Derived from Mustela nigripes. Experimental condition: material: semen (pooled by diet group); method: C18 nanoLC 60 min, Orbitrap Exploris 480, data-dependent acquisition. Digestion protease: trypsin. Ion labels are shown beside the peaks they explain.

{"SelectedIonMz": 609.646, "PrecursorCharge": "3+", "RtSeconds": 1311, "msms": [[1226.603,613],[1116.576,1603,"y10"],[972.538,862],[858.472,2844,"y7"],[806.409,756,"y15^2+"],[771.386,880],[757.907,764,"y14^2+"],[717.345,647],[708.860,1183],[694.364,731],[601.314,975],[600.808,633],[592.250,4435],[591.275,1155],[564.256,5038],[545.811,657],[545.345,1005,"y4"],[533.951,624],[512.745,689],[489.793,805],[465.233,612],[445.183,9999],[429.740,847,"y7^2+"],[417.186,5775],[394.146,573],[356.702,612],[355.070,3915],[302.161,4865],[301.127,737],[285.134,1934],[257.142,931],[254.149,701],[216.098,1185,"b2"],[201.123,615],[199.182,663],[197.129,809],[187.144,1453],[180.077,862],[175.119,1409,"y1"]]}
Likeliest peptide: TNPVEGLSGNPTDLEKR
Assignment confidence: highly likely
Modifications: none; Elemental formula: C76H127N23O29; Intensity explained: 16%; Bond coverage: 6 of 16; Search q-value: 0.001; Measured neutral mass: 1825.916 Da; Order not fixed by the main ion series: T1-N2, V4-L7, S8-N10, P11-D13, L14-K16